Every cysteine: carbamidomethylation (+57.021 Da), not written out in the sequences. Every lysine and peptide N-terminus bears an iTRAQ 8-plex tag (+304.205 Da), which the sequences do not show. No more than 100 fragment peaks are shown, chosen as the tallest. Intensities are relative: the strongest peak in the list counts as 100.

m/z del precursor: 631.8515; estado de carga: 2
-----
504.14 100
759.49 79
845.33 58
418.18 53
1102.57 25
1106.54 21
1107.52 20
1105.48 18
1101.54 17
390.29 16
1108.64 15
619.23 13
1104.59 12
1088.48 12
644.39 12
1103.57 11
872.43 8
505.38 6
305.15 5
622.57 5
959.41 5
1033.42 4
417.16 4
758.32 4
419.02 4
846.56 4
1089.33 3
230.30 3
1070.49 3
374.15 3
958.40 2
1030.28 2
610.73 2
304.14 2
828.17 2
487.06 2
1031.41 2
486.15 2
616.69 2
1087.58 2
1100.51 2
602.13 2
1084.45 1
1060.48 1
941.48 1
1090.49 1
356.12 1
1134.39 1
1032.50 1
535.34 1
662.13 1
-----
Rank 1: LPEDISER, 99%
Mods: only the fixed ones; Theoretical neutral mass: 1261.6821 Da; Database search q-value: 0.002; Protein match: Uracil phosphoribosyltransferase (FUR1, P18562); Precursor neutral mass: 1261.688 Da
Marked peaks: 504.14 (y4+) | 759.49 (b4+) | 845.33 (y7+) | 418.18 (b1+) | 390.29 (a1+) | 619.23 (y5+) | 1088.48 (b7+) | 644.39 (b3+) | 872.43 (b5+) | 959.41 (b6+) | 419.02 (b1+ iso1) | 1089.33 (b7+ iso1) | 1070.49 (b7-H2O+) | 374.15 (y3-NH3+) | 304.14 (y2+) | 941.48 (b6-H2O+)

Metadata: The sample under study is from Saccharomyces cerevisiae. Protein cleavage by trypsin. The technique used to fragment the peptides was CID. The fragment scans are low resolution (about ±0.5 m/z).